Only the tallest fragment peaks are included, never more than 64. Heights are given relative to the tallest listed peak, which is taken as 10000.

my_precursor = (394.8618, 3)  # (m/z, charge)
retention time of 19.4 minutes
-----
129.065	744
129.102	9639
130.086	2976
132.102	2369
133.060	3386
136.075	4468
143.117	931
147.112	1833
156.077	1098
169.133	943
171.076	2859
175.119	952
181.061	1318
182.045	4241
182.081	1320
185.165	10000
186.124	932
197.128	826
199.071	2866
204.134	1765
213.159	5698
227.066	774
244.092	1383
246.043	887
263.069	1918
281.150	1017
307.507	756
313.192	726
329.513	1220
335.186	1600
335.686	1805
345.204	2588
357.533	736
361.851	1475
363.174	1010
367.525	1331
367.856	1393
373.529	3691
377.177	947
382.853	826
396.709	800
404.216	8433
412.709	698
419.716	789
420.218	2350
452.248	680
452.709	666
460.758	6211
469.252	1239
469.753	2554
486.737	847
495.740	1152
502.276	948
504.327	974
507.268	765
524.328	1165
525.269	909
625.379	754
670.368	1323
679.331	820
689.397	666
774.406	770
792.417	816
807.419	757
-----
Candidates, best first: {"DM[+15.9949]LHRFYGK": "99%"}
Modified residues: oxidation on M2; Molecular formula: C53H79N15O14S; Explained intensity: 40%; Cleavages seen: 5 of 8; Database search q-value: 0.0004; Protein's organism: Homo sapiens; Precursor neutral mass: 1181.564 Da; Order not fixed by the main ion series: D1-M2, R5-Y7
Marked peaks:
y1	147.11
y2	204.13
y5	670.37
y5++	335.69
y6	807.42
y6++	404.22
y7++	460.76
y7+++	307.51
b2	263.07
y1-H2O	129.10
y1-NH3	130.09
y2-H2O	186.12
y7-NH3++	452.25
b2-CH4SO	199.07
p-CH4SO+++	373.53
imm(Y)	136.08

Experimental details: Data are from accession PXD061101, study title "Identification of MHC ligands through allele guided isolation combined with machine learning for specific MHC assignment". Material from Homo sapiens was analysed. Conditions of this sample: strain: LP-1; material: cell line MHC class I immunopeptides; extract: 20% acetonitrile C18 elution. No protease step here; the peptides were measured undigested. Instrument: Q Exactive; fragmentation: HCD.